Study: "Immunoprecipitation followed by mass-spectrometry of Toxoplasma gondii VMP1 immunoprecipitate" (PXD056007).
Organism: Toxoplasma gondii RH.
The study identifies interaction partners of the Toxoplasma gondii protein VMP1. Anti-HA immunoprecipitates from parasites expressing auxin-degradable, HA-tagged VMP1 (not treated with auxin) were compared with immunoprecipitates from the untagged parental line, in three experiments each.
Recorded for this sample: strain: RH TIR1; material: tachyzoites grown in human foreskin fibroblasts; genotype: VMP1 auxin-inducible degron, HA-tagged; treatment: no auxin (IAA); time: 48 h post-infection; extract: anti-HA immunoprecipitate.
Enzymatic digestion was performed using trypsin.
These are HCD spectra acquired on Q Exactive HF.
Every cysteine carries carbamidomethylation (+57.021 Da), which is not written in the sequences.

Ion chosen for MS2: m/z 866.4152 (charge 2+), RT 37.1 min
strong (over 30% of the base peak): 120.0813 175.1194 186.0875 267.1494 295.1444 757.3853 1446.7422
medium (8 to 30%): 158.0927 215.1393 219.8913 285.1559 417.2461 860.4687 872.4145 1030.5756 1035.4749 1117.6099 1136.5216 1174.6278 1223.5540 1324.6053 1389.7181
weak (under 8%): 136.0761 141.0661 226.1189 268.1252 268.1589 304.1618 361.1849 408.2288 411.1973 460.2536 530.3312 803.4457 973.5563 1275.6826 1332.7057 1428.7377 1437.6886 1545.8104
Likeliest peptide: FFITSTYDPAEVADR
P(correct): 0.99
Modifications: none | Explained intensity: 62% | Bond coverage: 10 of 14 | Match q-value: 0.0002 | Precursor neutral mass: 1730.816 Da
Marked peaks:
immonium F	120.0813
immonium Y	136.0761
y1-NH3	158.0927
y1	175.1194
internal IT	215.1393
a2	267.1494
b2	295.1444
y3	361.1849
b3	408.2288
y4	460.2536
y7	757.3853
y8	872.4145
y9	1035.4749
y10	1136.5216
y11	1223.5540
y12	1324.6053
y13	1437.6886